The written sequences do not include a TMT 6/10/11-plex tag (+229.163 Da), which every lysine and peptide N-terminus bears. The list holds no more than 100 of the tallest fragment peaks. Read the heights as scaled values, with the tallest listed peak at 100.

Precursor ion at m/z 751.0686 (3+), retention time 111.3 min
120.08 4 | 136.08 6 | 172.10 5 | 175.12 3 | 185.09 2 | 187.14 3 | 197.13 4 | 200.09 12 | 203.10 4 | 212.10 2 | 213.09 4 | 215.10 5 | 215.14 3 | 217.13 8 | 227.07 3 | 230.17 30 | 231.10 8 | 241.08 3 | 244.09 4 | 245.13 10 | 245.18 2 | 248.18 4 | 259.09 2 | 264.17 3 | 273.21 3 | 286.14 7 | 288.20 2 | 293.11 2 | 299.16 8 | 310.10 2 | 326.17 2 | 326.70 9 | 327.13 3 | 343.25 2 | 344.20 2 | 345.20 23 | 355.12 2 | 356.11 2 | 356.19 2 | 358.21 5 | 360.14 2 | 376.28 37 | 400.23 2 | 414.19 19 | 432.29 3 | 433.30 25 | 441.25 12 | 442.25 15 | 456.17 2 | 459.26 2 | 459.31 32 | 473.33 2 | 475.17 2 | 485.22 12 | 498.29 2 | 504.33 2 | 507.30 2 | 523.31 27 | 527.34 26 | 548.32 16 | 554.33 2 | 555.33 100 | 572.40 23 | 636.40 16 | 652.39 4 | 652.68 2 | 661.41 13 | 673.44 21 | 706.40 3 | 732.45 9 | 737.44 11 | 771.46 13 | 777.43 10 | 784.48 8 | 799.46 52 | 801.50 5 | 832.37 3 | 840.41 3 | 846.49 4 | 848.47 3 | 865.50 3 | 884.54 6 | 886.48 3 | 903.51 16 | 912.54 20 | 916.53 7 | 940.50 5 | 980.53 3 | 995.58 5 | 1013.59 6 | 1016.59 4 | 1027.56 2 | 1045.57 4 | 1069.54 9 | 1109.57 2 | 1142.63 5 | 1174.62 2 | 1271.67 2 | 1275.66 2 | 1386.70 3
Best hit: DPIPFLTEEDQTLM(+15.99)K
Estimated confidence: 99%
Alternative assignments: none
Modifications: oxidation on M14
Elemental formula: C95[13C]8H165N19[15N]2O32S
Theoretical neutral mass: 2250.1859 Da
Explained intensity: 66%
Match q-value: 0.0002
Peak assignments:
- 120.08: immonium F
- 187.14: int. LT-CO
- 197.13: int. LT-H2O
- 203.10: int. TE-CO
- 213.09: int. TE-H2O
- 215.14: int. LT
- 217.13: int. PF-CO
- 230.17: cleaved tag
- 231.10: int. TE
- 241.08: int. EE-H2O
- 244.09: int. DQ
- 245.13: int. PF
- 259.09: int. EE
- 345.20: b1
- 358.21: int. IPF
- 360.14: int. TEE
- 376.28: y1
- 442.25: b2
- 459.26: int. PFLT
- 459.31: y2-CH4SO
- 475.17: int. TEED
- 523.31: y2
- 527.34: a3
- 555.33: b3
- 572.40: y3-CH4SO
- 636.40: y3
- 652.39: b4
- 673.44: y4-CH4SO
- 737.44: y4
- 771.46: a5
- 799.46: b5
- 801.50: y5-CH4SO
- 848.47: y5-NH3
- 865.50: y5
- 884.54: a6
- 912.54: b6
- 916.53: y6-CH4SO
- 980.53: y6
- 995.58: b7-H2O
- 1013.59: b7
- 1045.57: y7-CH4SO
- 1109.57: y7
- 1142.63: b8
- 1174.62: y8-CH4SO
- 1271.67: b9
- 1275.66: y9-CH4SO
- 1386.70: b10

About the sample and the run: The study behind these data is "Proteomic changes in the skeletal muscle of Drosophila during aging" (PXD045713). The biological material was derived from Drosophila melanogaster. Experimental condition: run type: fraction series; strain: w1118; material: thorax (skeletal muscle), male; mixed conditions: age 1 week and 8 weeks; fraction: 13. Peptides were produced with trypsin as the protease. Instrument and fragmentation method: Orbitrap Fusion, HCD.